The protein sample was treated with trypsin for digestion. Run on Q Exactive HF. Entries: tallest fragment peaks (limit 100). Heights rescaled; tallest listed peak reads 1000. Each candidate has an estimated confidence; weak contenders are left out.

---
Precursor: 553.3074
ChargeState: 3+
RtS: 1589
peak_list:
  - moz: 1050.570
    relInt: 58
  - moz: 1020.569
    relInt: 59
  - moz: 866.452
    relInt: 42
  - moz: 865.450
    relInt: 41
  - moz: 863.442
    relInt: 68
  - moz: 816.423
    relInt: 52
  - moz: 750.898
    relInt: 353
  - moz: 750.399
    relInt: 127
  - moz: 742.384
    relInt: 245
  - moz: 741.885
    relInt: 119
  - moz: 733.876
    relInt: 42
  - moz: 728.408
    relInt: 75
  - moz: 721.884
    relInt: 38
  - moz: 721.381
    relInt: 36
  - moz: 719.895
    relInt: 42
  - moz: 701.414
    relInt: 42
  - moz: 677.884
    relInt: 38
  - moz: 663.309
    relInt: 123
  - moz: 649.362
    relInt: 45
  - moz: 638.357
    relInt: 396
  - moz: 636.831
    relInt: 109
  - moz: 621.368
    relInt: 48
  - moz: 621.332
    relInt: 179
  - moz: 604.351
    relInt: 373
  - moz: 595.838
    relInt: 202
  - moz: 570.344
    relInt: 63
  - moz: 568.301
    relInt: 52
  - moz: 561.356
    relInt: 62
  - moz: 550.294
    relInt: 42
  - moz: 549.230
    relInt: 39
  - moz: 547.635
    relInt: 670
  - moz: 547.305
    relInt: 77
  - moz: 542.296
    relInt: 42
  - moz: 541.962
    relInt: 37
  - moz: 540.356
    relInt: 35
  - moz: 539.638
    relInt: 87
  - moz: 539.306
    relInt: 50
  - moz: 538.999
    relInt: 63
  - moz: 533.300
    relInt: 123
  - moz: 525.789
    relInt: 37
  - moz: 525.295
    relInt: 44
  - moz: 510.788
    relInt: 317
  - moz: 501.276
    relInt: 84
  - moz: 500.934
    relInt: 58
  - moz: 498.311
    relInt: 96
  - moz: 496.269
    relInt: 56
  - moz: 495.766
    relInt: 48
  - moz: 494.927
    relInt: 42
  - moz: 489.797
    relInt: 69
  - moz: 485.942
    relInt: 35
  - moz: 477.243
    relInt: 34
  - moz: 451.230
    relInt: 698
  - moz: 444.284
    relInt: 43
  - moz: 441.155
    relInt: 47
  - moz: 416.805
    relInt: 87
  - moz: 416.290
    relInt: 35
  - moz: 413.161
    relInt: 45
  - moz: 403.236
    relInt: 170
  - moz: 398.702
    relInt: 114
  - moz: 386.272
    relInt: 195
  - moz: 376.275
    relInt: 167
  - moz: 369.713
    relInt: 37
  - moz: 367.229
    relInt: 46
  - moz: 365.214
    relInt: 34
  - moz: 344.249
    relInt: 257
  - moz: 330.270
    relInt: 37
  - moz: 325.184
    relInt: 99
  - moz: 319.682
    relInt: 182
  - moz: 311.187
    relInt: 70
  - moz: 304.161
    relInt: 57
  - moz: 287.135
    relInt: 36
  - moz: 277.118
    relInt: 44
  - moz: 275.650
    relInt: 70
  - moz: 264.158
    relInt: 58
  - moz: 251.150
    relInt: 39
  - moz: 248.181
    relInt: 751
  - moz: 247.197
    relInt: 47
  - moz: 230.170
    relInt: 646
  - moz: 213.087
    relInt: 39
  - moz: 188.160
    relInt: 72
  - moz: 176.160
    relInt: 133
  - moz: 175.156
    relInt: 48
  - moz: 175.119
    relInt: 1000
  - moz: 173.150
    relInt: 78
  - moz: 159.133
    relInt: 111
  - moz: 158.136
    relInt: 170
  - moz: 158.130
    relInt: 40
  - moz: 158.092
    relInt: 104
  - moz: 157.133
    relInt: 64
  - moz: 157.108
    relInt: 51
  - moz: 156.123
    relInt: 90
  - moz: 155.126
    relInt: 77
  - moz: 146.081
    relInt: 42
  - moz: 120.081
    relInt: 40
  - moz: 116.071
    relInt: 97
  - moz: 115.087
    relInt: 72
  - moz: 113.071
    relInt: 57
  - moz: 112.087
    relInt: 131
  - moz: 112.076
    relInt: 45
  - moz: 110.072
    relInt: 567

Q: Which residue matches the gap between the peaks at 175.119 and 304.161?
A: Observed 129.042, residue mass 129.043, matched to glutamate (E).

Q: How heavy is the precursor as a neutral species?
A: That works out to 1656.900 Da: (m/z − 1.00728) × 3.

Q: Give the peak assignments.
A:
mz,ion
175.119,y1 +R
304.161,y2 +E
451.230,y3 +F
663.309,y5 +PD
1020.569,y6 +K(tmt)
510.788,y6^2
568.301,y7^2 +D
636.831,y8^2 +H
386.272,b1 +(tmt)-R
638.357,b3 +HD
319.682,b3^2
498.311,b4^2 +K(tmt)
604.351,b6^2 +PD
677.884,b7^2 +F
157.108,y1-H2O
158.092,y1-NH3
287.135,y2-NH3
549.230,y4-NH3
621.332,b3-NH3
489.797,b4-NH3^2
595.838,b6-NH3^2
547.305,precursor-H2O^3
547.635,precursor-NH3^3
213.087,int(PD)
277.118,int(FE)
570.344,int(DK(tmt)P)
110.072,H immonium
112.087,R-NH3 immonium
120.081,F immonium
230.170,whole tag

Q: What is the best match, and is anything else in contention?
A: (tmt)-RHDK(tmt)PDFER
Posterior probability: 99%
Lower-ranked matches: nothing close

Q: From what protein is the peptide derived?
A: Titin (TTN, A0A5F5PKC5), residues 16225 to 16233.